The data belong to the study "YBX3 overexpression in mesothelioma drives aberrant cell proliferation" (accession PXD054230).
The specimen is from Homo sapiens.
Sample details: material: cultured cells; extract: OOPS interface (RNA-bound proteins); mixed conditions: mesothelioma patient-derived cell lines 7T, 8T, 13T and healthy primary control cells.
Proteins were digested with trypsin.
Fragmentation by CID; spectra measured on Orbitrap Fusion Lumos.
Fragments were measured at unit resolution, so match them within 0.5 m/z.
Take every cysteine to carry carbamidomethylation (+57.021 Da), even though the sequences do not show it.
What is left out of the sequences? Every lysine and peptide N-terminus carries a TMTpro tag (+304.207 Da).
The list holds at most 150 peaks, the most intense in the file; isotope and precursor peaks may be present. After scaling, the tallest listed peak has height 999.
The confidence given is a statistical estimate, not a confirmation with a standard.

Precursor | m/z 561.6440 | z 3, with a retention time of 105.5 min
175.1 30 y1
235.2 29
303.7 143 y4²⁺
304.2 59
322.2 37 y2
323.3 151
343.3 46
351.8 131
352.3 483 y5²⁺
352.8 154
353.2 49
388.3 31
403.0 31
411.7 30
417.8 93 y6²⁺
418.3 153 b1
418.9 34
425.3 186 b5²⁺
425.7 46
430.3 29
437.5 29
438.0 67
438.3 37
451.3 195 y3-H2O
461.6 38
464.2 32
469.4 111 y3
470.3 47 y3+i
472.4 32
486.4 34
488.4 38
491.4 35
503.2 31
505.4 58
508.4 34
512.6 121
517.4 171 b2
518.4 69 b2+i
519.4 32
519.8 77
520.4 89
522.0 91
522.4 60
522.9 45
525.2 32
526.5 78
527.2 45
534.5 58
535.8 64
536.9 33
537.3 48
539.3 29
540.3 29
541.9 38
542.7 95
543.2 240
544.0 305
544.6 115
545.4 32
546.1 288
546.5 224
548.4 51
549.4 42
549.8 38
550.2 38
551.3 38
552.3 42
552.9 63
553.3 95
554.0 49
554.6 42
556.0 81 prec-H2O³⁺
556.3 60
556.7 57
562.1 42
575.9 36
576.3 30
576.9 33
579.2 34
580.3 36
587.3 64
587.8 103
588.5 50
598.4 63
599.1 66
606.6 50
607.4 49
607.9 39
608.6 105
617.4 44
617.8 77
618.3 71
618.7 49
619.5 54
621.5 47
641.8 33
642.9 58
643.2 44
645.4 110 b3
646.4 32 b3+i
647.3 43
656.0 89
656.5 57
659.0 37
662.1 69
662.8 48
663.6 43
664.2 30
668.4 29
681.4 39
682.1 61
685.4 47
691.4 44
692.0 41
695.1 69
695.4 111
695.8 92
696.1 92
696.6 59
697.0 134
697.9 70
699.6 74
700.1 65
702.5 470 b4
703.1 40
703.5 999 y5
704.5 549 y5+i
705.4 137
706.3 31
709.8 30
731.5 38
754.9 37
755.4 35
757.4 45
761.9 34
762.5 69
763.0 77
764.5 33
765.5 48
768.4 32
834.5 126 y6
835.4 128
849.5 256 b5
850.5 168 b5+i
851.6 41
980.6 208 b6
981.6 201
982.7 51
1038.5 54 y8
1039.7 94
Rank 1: LVQGFMPHFFR, probability 99%
Formula: C75[13C]7H120N18[15N]2O16S | Mass error: +0.8 ppm | Backbone bonds with an ion: 10 of 10 | Source protein: Plasminogen activator inhibitor 1 (SERPINE1, P05121)